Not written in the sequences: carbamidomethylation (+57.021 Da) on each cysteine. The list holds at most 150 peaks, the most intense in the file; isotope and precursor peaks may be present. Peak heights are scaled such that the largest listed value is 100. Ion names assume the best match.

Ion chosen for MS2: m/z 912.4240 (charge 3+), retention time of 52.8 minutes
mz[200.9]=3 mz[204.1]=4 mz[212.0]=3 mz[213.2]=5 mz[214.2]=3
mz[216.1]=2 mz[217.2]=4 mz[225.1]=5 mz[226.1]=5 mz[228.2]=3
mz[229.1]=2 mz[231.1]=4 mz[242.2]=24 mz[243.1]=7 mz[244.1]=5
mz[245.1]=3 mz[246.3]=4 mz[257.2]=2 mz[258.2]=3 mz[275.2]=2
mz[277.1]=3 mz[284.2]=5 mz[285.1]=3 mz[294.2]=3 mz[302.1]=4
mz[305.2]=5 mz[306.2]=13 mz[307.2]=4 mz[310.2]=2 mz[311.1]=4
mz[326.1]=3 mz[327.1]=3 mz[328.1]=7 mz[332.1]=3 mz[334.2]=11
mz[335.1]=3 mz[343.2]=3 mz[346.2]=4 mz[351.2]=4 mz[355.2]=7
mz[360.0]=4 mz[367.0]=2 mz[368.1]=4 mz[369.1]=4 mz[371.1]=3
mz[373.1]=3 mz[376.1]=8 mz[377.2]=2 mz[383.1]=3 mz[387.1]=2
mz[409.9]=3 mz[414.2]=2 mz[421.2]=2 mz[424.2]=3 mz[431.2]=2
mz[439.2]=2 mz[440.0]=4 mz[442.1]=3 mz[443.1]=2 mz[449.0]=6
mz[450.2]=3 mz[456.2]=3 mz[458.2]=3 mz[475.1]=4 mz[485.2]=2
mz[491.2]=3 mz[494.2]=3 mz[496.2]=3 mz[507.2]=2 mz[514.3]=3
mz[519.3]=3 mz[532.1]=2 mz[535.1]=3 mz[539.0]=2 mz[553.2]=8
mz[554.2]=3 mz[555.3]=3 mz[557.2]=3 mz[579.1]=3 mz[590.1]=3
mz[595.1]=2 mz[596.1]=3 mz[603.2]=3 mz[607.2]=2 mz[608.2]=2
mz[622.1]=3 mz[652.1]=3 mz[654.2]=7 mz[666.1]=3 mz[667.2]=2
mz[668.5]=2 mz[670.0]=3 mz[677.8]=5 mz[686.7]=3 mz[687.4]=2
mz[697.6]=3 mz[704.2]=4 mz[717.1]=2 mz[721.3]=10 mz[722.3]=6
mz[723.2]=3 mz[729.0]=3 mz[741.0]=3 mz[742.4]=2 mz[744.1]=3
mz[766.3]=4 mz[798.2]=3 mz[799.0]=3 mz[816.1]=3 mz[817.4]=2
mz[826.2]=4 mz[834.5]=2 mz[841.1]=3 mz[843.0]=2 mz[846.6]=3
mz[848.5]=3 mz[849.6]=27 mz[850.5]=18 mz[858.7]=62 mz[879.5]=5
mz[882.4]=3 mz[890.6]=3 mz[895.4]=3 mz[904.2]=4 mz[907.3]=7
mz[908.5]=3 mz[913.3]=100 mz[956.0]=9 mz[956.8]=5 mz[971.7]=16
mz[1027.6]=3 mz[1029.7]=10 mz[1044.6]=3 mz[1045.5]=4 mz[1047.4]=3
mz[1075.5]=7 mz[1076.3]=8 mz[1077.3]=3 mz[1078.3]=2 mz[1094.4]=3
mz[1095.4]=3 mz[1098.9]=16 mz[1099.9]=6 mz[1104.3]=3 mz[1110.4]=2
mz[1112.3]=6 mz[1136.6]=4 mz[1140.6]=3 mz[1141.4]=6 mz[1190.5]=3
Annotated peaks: 204.1 y2, 376.1 y4, 654.2 y6, 882.4 y8, 849.6 y16++, 907.3 y17++, 334.2 b2, 449.0 b3, 826.2 b6, 306.2 a2, 377.2 y4 M+1
Call: FWDTEFPDPGGTEFKVEVYDATGK
Chance of being right: 0.99
Formula: C127H175N27O41; Calculated mass: 2734.2439 Da; Mass error: +2.3 ppm; Taxon: Bacillus subtilis; Measured neutral mass: 2734.250 Da

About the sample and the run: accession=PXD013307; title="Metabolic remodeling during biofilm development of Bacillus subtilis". Sample: Bacillus subtilis subsp. subtilis NCIB 3610 = ATCC 6051 = DSM 10. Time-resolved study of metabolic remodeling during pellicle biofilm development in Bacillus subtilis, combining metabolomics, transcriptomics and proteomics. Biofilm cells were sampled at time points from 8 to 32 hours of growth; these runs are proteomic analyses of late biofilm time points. The sample: strain: NCIB 3610; material: pellicle biofilm cells; time: 28 h. Proteins were digested with trypsin. Fragmentation was done with HCD. Fragments were measured at unit resolution, so match them within 0.5 m/z.